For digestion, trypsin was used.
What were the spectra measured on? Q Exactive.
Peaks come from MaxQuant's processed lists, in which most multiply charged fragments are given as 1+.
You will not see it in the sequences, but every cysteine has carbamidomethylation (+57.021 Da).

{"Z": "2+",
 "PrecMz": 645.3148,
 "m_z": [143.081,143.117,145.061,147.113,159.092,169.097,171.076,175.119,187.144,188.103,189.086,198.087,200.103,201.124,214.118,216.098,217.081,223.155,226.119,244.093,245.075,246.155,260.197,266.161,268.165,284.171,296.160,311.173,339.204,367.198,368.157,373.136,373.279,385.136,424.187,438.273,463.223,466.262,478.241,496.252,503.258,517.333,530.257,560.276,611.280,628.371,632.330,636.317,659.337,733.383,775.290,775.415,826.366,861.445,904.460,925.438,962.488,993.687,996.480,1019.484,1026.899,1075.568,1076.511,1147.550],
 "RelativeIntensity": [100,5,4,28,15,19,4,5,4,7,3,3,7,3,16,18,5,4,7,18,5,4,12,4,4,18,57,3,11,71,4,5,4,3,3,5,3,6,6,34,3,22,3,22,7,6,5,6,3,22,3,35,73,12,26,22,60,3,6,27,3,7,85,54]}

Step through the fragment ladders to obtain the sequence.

A neutral mass of 1288.615 Da follows from the precursor at m/z 645.3148 with charge 2+.

Reading from the C-terminal end, the y series starts at water plus a proton (19.018):
y1 147.113: +128.095 = K
y2 260.197: +113.084 = L/I
y3 373.279: +113.082 = L/I
y5 517.333: +144.054 = a gap that fits G + S (order open)
y7 775.415: +258.082 = a gap consistent with E + E
y8 904.460: +129.045 = E
y9 1019.484: +115.024 = D
y10 1076.511: +57.027 = G
y11 1147.550: +71.039 = A
Beyond the last y ion, up to the whole peptide (MH+): 142.07 = a gap consistent with A + A

b series, N-terminal residue first, counted from a proton (1.007):
b2 143.081: +142.074 = a gap consistent with A + A
b3 214.118: +71.037 = A

That gives <gap 142.074>AGDE<gap 258.082><gap 144.054>LLK; these steps do not settle the rest. L = Leu or Ile.

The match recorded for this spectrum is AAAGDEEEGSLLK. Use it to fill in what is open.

The gap of 142.074 is AA, calculated 142.074.
The gap of 258.082 is EE, calculated 258.085.
The gap of 144.054 is GS, calculated 144.053.
The peptide's calculated mass is 1288.615 Da.

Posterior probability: 99%
Explained peaks: 143.081 = b2, 1076.511 = y10, 1147.550 = y11, 775.415 = y7, 147.113 = y1, 1019.484 = y9, 904.460 = y8, 517.333 = y5, 244.093 = int(AGD), 214.118 = b3, 260.197 = y2, 200.103 = int(AAG), 636.317 = precursor-H2O++, 628.371 = y6-H2O, 373.136 = int(AGDE), 217.081 = int(DE-CO), 245.075 = int(DE), 368.157 = b5-H2O, 373.279 = y3, 145.061 = int(GS), 201.124 = int(SL)